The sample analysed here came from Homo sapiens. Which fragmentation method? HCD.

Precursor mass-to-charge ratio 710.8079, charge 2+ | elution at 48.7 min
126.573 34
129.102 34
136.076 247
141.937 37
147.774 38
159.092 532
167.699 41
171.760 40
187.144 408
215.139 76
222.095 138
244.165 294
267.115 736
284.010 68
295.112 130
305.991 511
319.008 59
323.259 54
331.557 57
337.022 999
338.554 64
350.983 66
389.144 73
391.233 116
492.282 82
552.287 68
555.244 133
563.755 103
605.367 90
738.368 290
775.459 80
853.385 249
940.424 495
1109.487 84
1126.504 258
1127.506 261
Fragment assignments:
129.102: y1-H2O
136.076: Y immonium
159.092: W immonium
244.165: y2
267.115: a2
295.112: b2
389.144: WSD internal
552.287: y5
555.244: y9-NH3(2+)
563.755: y9(2+)
738.368: y6
853.385: y7
940.424: y8
1109.487: y9-NH3
1126.504: y9
1127.506: y9 13C
ID: MYWSDWGNHPK
Est. probability: 99%
Modified residues: none; Precursor error: -1.2 ppm; Backbone bonds with an ion: 6 of 10; From protein: Prolow-density lipoprotein receptor-related protein 1 (LRP1, Q07954); Residues: 4015-4025; Organism: Homo sapiens; Neutral mass: 1419.601 Da; Order not fixed by the main ion series: M1-Y2, G7-H9, P10-K11